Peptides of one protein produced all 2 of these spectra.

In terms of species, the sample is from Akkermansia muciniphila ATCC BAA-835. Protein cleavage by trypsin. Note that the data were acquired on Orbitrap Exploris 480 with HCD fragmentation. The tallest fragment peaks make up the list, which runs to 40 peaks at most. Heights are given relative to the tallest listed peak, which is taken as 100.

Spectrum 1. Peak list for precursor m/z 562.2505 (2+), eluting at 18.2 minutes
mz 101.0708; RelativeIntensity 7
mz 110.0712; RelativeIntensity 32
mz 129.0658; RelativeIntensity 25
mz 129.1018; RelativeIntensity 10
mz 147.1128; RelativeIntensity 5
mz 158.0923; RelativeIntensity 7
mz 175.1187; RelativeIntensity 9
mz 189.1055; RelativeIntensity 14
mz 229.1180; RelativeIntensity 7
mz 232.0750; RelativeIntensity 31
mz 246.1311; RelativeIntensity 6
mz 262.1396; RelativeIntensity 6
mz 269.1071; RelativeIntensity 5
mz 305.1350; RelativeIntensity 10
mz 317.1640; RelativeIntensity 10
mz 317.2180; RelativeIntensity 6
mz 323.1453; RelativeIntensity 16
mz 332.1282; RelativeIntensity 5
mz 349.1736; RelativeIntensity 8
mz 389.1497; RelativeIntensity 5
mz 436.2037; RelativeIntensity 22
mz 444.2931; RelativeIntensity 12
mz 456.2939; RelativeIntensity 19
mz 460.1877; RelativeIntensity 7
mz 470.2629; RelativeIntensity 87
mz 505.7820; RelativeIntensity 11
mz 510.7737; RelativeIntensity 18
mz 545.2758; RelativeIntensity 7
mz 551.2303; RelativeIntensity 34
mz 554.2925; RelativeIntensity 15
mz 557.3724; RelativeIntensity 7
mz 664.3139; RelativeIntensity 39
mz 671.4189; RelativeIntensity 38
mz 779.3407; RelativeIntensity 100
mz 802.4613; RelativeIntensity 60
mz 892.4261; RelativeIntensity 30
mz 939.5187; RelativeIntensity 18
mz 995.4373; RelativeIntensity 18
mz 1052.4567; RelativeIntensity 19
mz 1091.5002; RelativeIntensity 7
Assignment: AGCLDIDSSDK, very high
Interpreted peaks:
mz 101.0708; RelativeIntensity 7; label a2
mz 110.0712; RelativeIntensity 32; label unknown
mz 129.0658; RelativeIntensity 25; label b2
mz 129.1018; RelativeIntensity 10; label y1-H2O
mz 147.1128; RelativeIntensity 5; label y1
mz 158.0923; RelativeIntensity 7; label unknown
mz 175.1187; RelativeIntensity 9; label unknown
mz 189.1055; RelativeIntensity 14; label unknown
mz 229.1180; RelativeIntensity 7; label int(LD)
mz 232.0750; RelativeIntensity 31; label b3
mz 246.1311; RelativeIntensity 6; label unknown
mz 262.1396; RelativeIntensity 6; label y2
mz 269.1071; RelativeIntensity 5; label unknown
mz 305.1350; RelativeIntensity 10; label unknown
mz 317.1640; RelativeIntensity 10; label unknown
mz 317.2180; RelativeIntensity 6; label unknown
mz 323.1453; RelativeIntensity 16; label unknown
mz 332.1282; RelativeIntensity 5; label int(CLD)
mz 349.1736; RelativeIntensity 8; label y3
mz 389.1497; RelativeIntensity 5; label int(GCLD)
mz 436.2037; RelativeIntensity 22; label y4
mz 444.2931; RelativeIntensity 12; label unknown
mz 456.2939; RelativeIntensity 19; label unknown
mz 460.1877; RelativeIntensity 7; label b5
mz 470.2629; RelativeIntensity 87; label unknown
mz 505.7820; RelativeIntensity 11; label unknown
mz 510.7737; RelativeIntensity 18; label unknown
mz 545.2758; RelativeIntensity 7; label unknown
mz 551.2303; RelativeIntensity 34; label y5
mz 554.2925; RelativeIntensity 15; label unknown
mz 557.3724; RelativeIntensity 7; label unknown
mz 664.3139; RelativeIntensity 39; label y6
mz 671.4189; RelativeIntensity 38; label unknown
mz 779.3407; RelativeIntensity 100; label y7
mz 802.4613; RelativeIntensity 60; label unknown
mz 892.4261; RelativeIntensity 30; label y8
mz 939.5187; RelativeIntensity 18; label unknown
mz 995.4373; RelativeIntensity 18; label y9
mz 1052.4567; RelativeIntensity 19; label y10
mz 1091.5002; RelativeIntensity 7; label unknown
Another precursor seems to contribute: NAHMNIGVIR, charge 2, m/z 562.80; its peaks: y1 175.1187, b3 323.1453, y4 444.2931, y6 671.4189, y7 802.4613, y8 939.5187

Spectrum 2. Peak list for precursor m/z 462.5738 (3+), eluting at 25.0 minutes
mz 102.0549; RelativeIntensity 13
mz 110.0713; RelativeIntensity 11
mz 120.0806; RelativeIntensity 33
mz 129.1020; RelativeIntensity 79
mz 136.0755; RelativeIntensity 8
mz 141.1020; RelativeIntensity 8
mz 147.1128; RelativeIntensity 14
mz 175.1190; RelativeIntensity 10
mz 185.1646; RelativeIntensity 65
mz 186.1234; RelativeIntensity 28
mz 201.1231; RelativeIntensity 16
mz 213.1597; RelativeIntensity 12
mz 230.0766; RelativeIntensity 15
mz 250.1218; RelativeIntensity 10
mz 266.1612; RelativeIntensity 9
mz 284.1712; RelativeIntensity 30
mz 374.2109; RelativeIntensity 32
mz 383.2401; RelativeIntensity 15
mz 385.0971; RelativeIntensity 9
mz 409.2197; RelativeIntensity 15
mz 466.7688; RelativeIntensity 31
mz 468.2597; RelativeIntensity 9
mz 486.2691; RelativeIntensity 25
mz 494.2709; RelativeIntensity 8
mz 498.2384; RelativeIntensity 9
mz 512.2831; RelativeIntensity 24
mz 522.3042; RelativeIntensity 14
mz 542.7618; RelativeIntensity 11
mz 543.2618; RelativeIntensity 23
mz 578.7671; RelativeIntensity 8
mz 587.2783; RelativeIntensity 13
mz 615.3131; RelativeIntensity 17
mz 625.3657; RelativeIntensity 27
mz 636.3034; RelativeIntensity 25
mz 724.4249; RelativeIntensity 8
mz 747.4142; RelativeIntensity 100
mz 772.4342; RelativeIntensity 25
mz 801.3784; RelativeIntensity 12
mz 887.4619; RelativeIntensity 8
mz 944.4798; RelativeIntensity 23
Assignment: LVDNGDFLEVHK, very high
Interpreted peaks:
mz 102.0549; RelativeIntensity 13; label imm(E)
mz 110.0713; RelativeIntensity 11; label imm(H)
mz 120.0806; RelativeIntensity 33; label imm(F)
mz 129.1020; RelativeIntensity 79; label y1-H2O
mz 136.0755; RelativeIntensity 8; label unknown
mz 141.1020; RelativeIntensity 8; label unknown
mz 147.1128; RelativeIntensity 14; label y1
mz 175.1190; RelativeIntensity 10; label unknown
mz 185.1646; RelativeIntensity 65; label a2
mz 186.1234; RelativeIntensity 28; label unknown
mz 201.1231; RelativeIntensity 16; label unknown
mz 213.1597; RelativeIntensity 12; label b2
mz 230.0766; RelativeIntensity 15; label unknown
mz 250.1218; RelativeIntensity 10; label unknown
mz 266.1612; RelativeIntensity 9; label y2-H2O
mz 284.1712; RelativeIntensity 30; label y2
mz 374.2109; RelativeIntensity 32; label unknown
mz 383.2401; RelativeIntensity 15; label y3
mz 385.0971; RelativeIntensity 9; label unknown
mz 409.2197; RelativeIntensity 15; label unknown
mz 466.7688; RelativeIntensity 31; label unknown
mz 468.2597; RelativeIntensity 9; label unknown
mz 486.2691; RelativeIntensity 25; label unknown
mz 494.2709; RelativeIntensity 8; label y4-H2O
mz 498.2384; RelativeIntensity 9; label unknown
mz 512.2831; RelativeIntensity 24; label y4
mz 522.3042; RelativeIntensity 14; label unknown
mz 542.7618; RelativeIntensity 11; label unknown
mz 543.2618; RelativeIntensity 23; label unknown
mz 578.7671; RelativeIntensity 8; label y10-NH3++
mz 587.2783; RelativeIntensity 13; label y10++
mz 615.3131; RelativeIntensity 17; label unknown
mz 625.3657; RelativeIntensity 27; label y5
mz 636.3034; RelativeIntensity 25; label unknown
mz 724.4249; RelativeIntensity 8; label unknown
mz 747.4142; RelativeIntensity 100; label unknown
mz 772.4342; RelativeIntensity 25; label y6
mz 801.3784; RelativeIntensity 12; label unknown
mz 887.4619; RelativeIntensity 8; label y7
mz 944.4798; RelativeIntensity 23; label y8

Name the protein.
Carboxyl transferase (Amuc_0201, B2UM96).

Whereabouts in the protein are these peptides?
LVDNGDFLEVHK (294-305), AGCLDIDSSDK (334-344).

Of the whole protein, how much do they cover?
23 of 521 residues covered (4%).